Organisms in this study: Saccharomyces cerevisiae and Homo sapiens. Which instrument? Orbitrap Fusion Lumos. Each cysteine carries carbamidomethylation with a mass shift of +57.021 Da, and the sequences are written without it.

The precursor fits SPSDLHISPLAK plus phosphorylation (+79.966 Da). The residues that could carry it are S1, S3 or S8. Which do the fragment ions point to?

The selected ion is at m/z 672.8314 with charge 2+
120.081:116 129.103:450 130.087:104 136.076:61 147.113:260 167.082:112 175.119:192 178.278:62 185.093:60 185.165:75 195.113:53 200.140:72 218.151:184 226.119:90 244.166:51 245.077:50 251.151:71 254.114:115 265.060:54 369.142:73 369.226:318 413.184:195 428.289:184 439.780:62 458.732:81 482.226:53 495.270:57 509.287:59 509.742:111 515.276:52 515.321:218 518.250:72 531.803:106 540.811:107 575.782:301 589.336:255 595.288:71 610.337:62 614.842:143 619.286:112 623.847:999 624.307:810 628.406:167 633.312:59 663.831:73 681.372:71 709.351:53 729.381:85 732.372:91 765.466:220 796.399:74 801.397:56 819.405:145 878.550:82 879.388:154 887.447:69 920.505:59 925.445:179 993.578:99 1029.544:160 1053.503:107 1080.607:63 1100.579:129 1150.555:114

Checked against y10++ at 540.811, y11++ at 589.336 and y10 at 1080.607: S1 fits, no fit for S3. With the modification on S1 there is a fit to y5 at 515.321, y11++ at 589.336 and y7 at 765.466; with it on S8 there is not. S[Phospho]PSDLHISPLAK, with S1 as the site.

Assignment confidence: near certain, 99%
What each peak is:
parent-H3PO4++ 623.85
y1-H2O 129.10
y1 147.11
y11++ 589.34
y7 765.47
y5 515.32
y4 428.29
y2 218.15
y6 628.41
b10-H3PO4 1029.54
b8-H3PO4 819.41
b11-H3PO4 1100.58
b3-H3PO4 254.11
b2-H3PO4 167.08
b6-H3PO4 619.29
y10++ 540.81
y10-H2O++ 531.80
y1-NH3 130.09
y9 993.58
b7-H3PO4 732.37
y8 878.55
b9-H3PO4++ 458.73
parent-H2O++ 663.83
b4-H3PO4 369.14
y2-H2O 200.14
internal LH 251.15
y10 1080.61
y8++ 439.78
internal PS 185.09
b2 265.06
b5-H3PO4 482.23
b10-H3PO4++ 515.28